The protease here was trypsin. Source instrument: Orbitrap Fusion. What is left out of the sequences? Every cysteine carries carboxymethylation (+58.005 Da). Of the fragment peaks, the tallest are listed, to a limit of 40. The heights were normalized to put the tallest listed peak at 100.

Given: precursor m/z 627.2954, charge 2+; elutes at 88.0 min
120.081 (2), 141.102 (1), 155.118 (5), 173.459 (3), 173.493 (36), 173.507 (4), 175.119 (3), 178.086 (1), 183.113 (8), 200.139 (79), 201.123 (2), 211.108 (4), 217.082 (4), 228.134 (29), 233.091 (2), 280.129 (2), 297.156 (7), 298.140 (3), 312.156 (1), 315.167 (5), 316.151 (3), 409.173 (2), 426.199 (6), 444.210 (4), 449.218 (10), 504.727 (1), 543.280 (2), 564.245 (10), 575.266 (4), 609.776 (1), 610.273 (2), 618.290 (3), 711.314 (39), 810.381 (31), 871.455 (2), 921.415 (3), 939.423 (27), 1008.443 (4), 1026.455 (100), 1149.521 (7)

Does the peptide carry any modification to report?
No, none.

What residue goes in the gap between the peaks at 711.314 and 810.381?
They sit 99.067 apart, and that matches valine (V) (residue mass 99.068).

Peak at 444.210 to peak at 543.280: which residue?
Gap 99.070: valine (V), residue mass 99.068.

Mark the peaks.
175.119 -> y1; 449.218 -> y3; 564.245 -> y4; 711.314 -> y5; 810.381 -> y6; 939.423 -> y7; 1026.455 -> y8; 228.134 -> b2; 315.167 -> b3; 444.210 -> b4; 543.280 -> b5; 921.415 -> y7-H2O; 1008.443 -> y8-H2O; 504.727 -> y8-H2O^2; 211.108 -> b2-NH3; 297.156 -> b3-H2O; 298.140 -> b3-NH3; 426.199 -> b4-H2O; 200.139 -> a2; 618.290 -> precursor-H2O^2; 183.113 -> LS-H2O internal; 201.123 -> LS internal; 217.082 -> SE internal; 316.151 -> SEV internal; 120.081 -> imm. F

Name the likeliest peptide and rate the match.
NLSEVFDCIR
Assignment confidence: almost certain, 99%

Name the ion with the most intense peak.
m/z 1026.455 = y8; the last 8 residues (SEVFDCIR), charge 1+.

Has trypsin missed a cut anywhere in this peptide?
Zero.